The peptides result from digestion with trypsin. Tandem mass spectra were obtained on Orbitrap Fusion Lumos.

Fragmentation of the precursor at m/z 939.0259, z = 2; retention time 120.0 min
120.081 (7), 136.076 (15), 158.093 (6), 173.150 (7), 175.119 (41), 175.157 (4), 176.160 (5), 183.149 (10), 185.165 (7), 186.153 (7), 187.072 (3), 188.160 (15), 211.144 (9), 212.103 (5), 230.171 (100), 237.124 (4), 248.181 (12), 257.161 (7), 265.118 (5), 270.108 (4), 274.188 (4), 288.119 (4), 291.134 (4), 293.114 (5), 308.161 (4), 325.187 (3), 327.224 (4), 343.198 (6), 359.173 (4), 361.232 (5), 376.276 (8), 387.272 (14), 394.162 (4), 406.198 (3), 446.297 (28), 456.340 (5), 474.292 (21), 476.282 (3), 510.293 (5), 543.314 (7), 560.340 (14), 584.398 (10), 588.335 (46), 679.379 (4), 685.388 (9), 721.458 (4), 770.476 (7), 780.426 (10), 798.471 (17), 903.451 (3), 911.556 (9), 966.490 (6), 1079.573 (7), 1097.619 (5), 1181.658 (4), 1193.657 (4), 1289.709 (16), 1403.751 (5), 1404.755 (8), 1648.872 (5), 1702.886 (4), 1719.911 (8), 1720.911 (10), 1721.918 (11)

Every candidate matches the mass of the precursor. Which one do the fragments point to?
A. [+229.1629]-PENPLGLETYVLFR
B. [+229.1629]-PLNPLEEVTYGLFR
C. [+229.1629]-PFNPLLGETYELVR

Candidate C.

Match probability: 99%
Fragment matches:
  175.119 y1 +R
  274.188 y2 +V
  387.272 y3 +L
  679.379 y5 +YE
  780.426 y6 +T
  966.490 y8 +GE
  1079.573 y9 +L
  1289.709 y11 +PL
  1403.751 y12 +N
  327.224 b1 +[+229.1629]-P
  474.292 b2 +F
  588.335 b3 +N
  685.388 b4 +P
  798.471 b5 +L
  911.556 b6 +L
  1097.619 b8 +GE
  158.093 y1-NH3
  257.161 y2-NH3
  446.297 a2
  560.340 a3
  770.476 a5
  183.149 internal PL-CO
  187.072 internal GE
  211.144 internal PL
  212.103 internal NP
  237.124 internal TY-CO
  265.118 internal TY
  270.108 internal GET-H2O
  288.119 internal GET
  293.114 internal YE
  325.187 internal NPL
  359.173 internal FNP
  394.162 internal ETY
  406.198 internal YEL
  510.293 internal PLLGE
  120.081 imm(F)
  136.076 imm(Y)
  230.171 tag ion
  1404.755 y12 13C